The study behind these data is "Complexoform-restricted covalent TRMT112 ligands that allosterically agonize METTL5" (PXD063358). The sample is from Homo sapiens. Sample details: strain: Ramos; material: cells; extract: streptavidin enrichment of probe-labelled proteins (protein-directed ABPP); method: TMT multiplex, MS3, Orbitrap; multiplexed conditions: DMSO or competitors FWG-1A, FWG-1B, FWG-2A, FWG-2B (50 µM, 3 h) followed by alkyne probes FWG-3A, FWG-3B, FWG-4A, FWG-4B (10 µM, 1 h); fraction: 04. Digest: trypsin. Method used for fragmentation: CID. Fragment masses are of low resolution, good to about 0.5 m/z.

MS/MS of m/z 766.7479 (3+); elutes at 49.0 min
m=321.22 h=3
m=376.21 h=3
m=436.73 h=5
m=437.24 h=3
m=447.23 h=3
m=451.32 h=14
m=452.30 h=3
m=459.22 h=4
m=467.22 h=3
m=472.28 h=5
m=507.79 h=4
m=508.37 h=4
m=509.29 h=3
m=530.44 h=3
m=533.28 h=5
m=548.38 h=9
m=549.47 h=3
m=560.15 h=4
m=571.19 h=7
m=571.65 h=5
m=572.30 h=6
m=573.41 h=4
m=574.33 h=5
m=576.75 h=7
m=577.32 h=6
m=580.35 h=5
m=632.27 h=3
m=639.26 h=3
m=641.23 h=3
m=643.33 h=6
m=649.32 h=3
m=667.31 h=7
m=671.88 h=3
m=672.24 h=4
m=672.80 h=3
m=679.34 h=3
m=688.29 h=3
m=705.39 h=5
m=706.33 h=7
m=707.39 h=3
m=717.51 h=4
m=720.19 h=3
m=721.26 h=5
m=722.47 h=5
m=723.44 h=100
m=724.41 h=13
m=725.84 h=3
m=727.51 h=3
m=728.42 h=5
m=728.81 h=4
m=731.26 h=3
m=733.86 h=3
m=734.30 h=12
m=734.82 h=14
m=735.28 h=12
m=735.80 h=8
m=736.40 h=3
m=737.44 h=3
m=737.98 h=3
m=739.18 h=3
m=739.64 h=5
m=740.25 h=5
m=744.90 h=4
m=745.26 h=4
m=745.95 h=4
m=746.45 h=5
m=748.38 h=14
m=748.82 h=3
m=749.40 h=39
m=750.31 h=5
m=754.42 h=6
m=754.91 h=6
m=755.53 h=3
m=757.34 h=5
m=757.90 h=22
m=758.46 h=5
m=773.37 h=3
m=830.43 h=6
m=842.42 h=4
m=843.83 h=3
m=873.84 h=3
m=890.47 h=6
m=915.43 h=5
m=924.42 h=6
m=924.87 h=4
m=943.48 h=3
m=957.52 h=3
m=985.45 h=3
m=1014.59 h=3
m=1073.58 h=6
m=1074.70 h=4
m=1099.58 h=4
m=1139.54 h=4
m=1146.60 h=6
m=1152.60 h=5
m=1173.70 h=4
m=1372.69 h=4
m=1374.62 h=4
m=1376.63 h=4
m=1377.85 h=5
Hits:
#1 K[TMTpro]NDILEEPVDSDSTK[TMTpro] (uncertain)
#2 [TMTpro]-KNDILEEPVDSDSTK[TMTpro] (outside chance)
Precursor neutral mass: 2297.222 Da
Labelled peaks, taking the likeliest candidate:
y(1)	451.32
y(4)	754.42
y(8)	1152.60
b(7)	1146.60
y(1) iso1	452.30